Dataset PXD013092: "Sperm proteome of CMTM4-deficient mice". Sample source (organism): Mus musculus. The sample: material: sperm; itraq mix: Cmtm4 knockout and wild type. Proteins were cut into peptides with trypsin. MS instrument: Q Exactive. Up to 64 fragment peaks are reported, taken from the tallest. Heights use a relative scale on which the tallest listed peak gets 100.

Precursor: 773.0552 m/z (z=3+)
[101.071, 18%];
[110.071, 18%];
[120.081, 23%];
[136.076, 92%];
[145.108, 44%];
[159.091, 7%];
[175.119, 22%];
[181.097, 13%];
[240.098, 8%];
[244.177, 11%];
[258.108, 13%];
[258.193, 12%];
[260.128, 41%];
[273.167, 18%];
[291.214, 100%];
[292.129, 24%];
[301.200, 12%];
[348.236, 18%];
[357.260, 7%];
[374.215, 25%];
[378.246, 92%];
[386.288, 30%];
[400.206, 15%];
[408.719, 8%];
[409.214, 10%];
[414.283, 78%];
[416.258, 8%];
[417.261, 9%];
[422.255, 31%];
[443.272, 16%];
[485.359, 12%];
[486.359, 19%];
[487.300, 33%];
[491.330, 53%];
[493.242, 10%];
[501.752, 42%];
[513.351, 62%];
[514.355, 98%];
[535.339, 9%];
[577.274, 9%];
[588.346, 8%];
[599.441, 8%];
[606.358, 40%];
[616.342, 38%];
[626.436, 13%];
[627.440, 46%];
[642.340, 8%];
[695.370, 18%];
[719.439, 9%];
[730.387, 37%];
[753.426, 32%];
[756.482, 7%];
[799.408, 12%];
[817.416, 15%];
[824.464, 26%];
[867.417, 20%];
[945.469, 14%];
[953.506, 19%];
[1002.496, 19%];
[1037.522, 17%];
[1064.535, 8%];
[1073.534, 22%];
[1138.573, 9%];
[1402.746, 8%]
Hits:
- [iTRAQ4plex]-QTIENSQGAYQEAFDISK[iTRAQ4plex] (99%)
PTMs: an iTRAQ 4-plex tag on the N-terminus and an iTRAQ 4-plex tag on K18 | Calculated mass: 2316.1477 Da | Cleavages seen: 16 of 17 | From protein: 14-3-3 protein theta (Ywhaq, P68254) | Measured neutral mass: 2316.144 Da
Peak assignments: 101.071 (immonium Q); 120.081 (immonium F); 136.076 (immonium Y); 145.108 (cleaved tag); 240.098 (int QE-H2O); 258.108 (int QE); 273.167 (b1); 291.214 (y1); 292.129 (int YQ); 374.215 (b2); 378.246 (y2); 487.300 (b3); 491.330 (y3); 588.346 (y4-H2O); 606.358 (y4); 616.342 (b4); 730.387 (b5); 753.426 (y5); 799.408 (b6-H2O); 817.416 (b6); 824.464 (y6); 945.469 (b7); 953.506 (y7); 1002.496 (b8); 1064.535 (y8-NH3); 1073.534 (b9)